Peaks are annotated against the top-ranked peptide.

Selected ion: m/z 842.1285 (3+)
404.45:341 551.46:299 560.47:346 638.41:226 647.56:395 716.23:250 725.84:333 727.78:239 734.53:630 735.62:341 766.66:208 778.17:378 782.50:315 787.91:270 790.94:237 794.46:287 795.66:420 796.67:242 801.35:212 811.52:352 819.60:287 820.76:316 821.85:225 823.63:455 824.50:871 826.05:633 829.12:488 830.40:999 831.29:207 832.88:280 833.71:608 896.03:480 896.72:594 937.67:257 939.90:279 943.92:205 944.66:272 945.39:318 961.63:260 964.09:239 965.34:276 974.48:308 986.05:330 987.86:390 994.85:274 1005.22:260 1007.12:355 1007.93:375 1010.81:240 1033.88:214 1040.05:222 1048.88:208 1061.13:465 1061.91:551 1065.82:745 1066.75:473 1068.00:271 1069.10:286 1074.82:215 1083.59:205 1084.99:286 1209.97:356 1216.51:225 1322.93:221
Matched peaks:
y3 +TQR 404.45
y5 +GV 560.47
y6 +S 647.56
y7 +S 734.53
y9 +NL 961.63
y10 +I 1074.82
y21++ 1084.99
b7 795.66
b11 1209.97
b12 +I 1322.93
b15++ +GAI 782.50
b17++ +NL 896.03
b18++ +S 939.90
b21++ +SGV 1061.13
y9-NH3 944.66
y7 13C 735.62
b7 13C 796.67
Call: QDLPELVTLAEIGAINLSSGVTQR, highly likely, 90%
Molecular formula: C109H186N30O38
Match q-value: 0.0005
Protein match: Enoyl reductase (ER) domain-containing protein (SELMODRAFT_182435, D8ST74)
Position in protein: 375-398
Observed mass: 2523.364 Da
Order not fixed by the main ion series: Q1-L3, P4-V7, T8-E11, G13-A14, N16-L17, G20-V21, T22-R24

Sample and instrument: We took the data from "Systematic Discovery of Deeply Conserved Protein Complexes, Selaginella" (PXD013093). The sample was obtained from Selaginella moellendorffii. The proteins were cleaved with trypsin. MS/MS acquired on Orbitrap Fusion Lumos. Fragments were measured at unit resolution, so match them within 0.5 m/z.